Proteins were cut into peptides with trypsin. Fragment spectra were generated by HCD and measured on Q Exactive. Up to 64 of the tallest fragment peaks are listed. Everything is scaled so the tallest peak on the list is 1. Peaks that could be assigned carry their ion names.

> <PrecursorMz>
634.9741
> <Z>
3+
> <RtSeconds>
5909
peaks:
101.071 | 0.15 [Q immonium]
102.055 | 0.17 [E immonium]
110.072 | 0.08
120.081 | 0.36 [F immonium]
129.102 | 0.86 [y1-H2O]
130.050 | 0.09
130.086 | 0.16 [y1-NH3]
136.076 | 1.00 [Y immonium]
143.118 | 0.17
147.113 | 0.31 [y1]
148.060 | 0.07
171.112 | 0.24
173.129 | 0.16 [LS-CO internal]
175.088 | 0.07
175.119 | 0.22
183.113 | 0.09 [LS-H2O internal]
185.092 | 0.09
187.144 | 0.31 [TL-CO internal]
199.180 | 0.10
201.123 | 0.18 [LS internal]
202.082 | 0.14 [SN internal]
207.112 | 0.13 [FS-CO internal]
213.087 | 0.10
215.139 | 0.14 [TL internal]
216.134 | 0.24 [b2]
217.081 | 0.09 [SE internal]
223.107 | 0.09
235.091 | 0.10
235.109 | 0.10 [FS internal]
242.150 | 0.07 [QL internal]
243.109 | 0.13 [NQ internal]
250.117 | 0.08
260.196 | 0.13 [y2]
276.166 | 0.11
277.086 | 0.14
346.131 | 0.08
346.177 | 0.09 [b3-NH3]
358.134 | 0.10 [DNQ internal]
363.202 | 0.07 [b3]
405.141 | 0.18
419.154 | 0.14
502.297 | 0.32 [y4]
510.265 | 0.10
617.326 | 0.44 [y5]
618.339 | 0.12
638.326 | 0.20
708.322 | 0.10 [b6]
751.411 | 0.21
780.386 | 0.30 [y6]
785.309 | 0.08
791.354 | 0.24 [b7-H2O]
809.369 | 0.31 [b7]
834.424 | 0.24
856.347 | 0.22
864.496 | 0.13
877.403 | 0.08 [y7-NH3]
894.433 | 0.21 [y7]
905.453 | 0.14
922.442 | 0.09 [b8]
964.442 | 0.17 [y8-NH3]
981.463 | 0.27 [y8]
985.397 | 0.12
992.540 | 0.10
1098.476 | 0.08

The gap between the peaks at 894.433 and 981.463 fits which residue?
Taking the difference yields 87.030, in agreement with serine (S), residue mass 87.032.

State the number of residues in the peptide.
It contains 16 residues.

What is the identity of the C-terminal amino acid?
Residue: lysine (K).

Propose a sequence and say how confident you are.
1. SKFSEETLSNYDNQLK [confident, 99%]

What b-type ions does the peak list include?
b2, b3, b6, b7 and b8.

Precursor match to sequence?
The deviation from the calculated m/z of 634.9742 is -0.1 ppm.

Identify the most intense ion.
The identity of the m/z 136.076 peak is Y immonium: the immonium ion of tyrosine.

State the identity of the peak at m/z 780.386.
m/z 780.386 is labelled y6, which refers to the last 6 residues (YDNQLK), charge 1+.